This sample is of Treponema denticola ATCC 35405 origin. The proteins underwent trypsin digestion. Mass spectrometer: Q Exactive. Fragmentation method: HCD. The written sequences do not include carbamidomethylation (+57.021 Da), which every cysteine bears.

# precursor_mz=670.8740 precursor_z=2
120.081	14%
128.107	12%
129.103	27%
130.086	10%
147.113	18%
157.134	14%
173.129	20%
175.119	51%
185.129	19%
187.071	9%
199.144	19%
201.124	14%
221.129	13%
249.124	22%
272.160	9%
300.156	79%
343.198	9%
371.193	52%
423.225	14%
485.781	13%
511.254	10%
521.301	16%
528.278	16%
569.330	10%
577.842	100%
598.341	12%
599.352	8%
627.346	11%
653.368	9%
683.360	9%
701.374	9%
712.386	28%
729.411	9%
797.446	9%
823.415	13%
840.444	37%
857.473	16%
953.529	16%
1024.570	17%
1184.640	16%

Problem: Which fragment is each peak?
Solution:
y1: 175.119
y7: 729.411
y8: 857.473
y9++: 485.781
y10++: 521.301
y11++: 577.842
b2: 187.071
b3: 300.156
b4: 371.193
y6-NH3: 598.341
y7-NH3: 712.386
y8-NH3: 840.444
y9-NH3: 953.529
y10-NH3: 1024.570
y11-NH3++: 569.330
a3: 272.160
a4: 343.198
int(IA-CO): 157.134
int(IA): 185.129

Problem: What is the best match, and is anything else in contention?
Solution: ADIAIQNGGGLRR - 99%

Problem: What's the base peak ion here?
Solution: m/z 577.842, ion y11++, the last 11 residues (IAIQNGGGLRR), charge 2+.

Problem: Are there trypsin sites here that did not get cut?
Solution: Total missed: 1 (after R12).